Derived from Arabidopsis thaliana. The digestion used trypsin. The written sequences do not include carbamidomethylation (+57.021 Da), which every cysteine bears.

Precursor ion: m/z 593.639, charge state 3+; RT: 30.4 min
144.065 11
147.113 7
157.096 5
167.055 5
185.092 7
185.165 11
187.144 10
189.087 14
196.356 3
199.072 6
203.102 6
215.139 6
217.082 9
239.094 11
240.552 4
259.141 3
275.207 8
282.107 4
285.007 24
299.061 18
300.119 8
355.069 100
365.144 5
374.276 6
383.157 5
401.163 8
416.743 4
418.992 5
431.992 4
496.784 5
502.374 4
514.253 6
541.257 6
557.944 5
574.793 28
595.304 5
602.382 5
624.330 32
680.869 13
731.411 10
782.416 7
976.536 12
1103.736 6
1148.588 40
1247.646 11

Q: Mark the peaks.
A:
- 1148.588: y11
- 624.330: y12^2
- 574.793: y11^2
- 189.087: a2
- 680.869: y13^2
- 976.536: y9
- 1247.646: y12
- 187.144: int TI-28
- 217.082: b2
- 300.119: b3-18
- 401.163: b4-18
- 275.207: y2
- 185.092: int TT-18
- 147.113: y1
- 215.139: int TI
- 514.253: b5-18
- 203.102: int TT
- 374.276: y3
- 199.072: b2-18
- 602.382: y5
- 157.096: int VG
- 416.743: y7^2

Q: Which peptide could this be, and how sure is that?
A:
1. DTTTIVGDGSTEEVVKK: confident, 99%

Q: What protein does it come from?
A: Chaperonin 60 subunit beta 3, chloroplastic (CPN60B3, C0Z361), residues 378 to 394; it is shared, with other genes numbering 3.